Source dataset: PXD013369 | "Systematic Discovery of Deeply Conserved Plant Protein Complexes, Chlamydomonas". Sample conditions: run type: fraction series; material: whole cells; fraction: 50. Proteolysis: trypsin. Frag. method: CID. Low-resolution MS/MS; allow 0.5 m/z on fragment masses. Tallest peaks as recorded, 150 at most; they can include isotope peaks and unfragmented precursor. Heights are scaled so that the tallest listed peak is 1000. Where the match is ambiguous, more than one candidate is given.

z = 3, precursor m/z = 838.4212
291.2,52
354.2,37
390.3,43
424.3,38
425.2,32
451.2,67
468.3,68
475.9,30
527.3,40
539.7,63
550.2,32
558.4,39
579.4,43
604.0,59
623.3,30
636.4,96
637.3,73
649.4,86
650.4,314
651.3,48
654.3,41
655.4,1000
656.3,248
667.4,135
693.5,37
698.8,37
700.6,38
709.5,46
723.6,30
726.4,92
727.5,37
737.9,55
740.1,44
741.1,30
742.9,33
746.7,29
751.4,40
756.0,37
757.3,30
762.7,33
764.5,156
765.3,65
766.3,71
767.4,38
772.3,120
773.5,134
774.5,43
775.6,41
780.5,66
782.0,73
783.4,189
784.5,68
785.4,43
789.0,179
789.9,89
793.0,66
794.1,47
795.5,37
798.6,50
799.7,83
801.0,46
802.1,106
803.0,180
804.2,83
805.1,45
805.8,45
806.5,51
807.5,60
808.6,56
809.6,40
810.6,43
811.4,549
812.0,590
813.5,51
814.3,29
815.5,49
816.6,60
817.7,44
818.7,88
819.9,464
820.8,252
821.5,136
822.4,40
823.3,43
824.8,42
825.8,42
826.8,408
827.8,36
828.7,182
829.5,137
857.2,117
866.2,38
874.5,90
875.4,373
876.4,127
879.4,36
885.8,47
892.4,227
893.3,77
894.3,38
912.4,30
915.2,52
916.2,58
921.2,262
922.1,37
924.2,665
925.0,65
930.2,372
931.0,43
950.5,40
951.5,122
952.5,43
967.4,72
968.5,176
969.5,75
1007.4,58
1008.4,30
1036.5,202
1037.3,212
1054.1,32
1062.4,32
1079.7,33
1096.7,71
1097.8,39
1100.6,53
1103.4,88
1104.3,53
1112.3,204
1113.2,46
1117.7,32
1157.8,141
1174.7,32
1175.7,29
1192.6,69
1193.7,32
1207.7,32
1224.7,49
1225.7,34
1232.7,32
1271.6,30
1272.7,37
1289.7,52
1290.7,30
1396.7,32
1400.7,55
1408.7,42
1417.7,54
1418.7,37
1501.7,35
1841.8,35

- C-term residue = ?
  K (lysine).

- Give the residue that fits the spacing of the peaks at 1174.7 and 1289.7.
  A gap of 115.0 fits aspartate (D), residue mass 115.0.

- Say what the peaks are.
  291.2 y3, 390.3 y4, 424.3 b5-H2O, 558.4 y6, 636.4 b16-H2O++, 649.4 b8-H2O, 650.4 b8-NH3, 651.3 b8-NH3 M+1, 655.4 y7, 656.3 y7 M+1, 667.4 b8, 698.8 y15++, 726.4 y8, 727.5 y8 M+1, 764.5 b18-H2O++ or b9, 772.3 y27+++, 773.5 b18++, 783.4 y9, 784.5 y9 M+1, 811.4 y18++, 821.5 b10, 828.7 b19-H2O++, 857.2 b20-H2O++, 874.5 b11-H2O, 875.4 y20++, 892.4 b11, 893.3 b11 M+1, 921.2 b22-H2O++, 924.2 y21++, 930.2 b22++, 951.5 y11-NH3, 952.5 y11-NH3 M+1, 968.5 y11, 1036.5 y24++, 1096.7 y12, 1097.8 y12 M+1, 1112.3 b26++, 1157.8 y27++, 1174.7 b15, 1175.7 b15 M+1, 1224.7 y13, 1225.7 y13 M+1, 1271.6 b16-H2O, 1289.7 b16, 1290.7 b16 M+1, 1396.7 y15, 1417.7 b17, 1418.7 b17 M+1

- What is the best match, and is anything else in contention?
  QAGGKPGAPGAPGAGDQQQGGAPPAVGSK (confident, 99%)